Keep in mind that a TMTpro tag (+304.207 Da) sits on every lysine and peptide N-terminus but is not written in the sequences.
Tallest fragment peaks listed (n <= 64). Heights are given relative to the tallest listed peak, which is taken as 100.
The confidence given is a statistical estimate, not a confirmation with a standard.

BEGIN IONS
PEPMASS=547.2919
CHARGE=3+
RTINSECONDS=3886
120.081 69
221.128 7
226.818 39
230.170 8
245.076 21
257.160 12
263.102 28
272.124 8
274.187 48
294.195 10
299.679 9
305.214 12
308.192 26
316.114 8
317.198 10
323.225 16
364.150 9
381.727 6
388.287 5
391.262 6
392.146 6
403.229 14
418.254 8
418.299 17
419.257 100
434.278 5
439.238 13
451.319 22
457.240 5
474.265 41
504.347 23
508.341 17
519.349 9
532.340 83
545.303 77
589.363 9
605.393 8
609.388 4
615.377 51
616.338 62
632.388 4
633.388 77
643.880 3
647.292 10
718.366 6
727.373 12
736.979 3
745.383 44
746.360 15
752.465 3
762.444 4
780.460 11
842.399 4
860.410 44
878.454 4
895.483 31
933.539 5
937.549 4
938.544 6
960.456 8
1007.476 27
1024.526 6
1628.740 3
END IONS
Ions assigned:
274.187	y2
403.229	y3
474.265	y4
545.303	y5
616.338	y6
745.383	y7
860.410	y8
1007.476	y9
419.257	b1
532.340	b2
633.388	b3
780.460	b4
895.483	b5
1024.526	b6
257.160	y2-NH3
457.240	y4-NH3
727.373	y7-H2O
842.399	y8-H2O
615.377	b3-H2O
762.444	b4-H2O
878.454	b5-NH3
391.262	a1
504.347	a2
605.393	a3
752.465	a4
245.076	internal DE
263.102	internal FD
272.124	internal EAA
316.114	internal DEA
364.150	internal TFD
392.146	internal FDE
120.081	imm(F)
305.214	intact tag
Candidate: NLTFDEAAAEVR, probability 0.99
Modifications: only the fixed ones | Precursor mass error: +0.0 ppm | Share of listed intensity explained: 76% | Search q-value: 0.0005 | From protein: Putative polysaccharide deacetylase (Bd3279, Q6MI90) | Taxon: Bdellovibrio bacteriovorus | Precursor neutral mass: 1638.854 Da | Stretches of unproven order: V11-R12

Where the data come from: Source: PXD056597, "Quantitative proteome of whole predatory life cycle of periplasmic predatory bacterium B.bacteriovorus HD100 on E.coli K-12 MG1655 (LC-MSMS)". Organism(s): Bdellovibrio bacteriovorus HD100. Conditions of this sample: strain: HD100 and K-12 MG1655; material: cell pellet; genotype: wild type; medium: Ca/HEPES buffer. Digestion of the proteins employed trypsin. MS instrument: Orbitrap Fusion Lumos.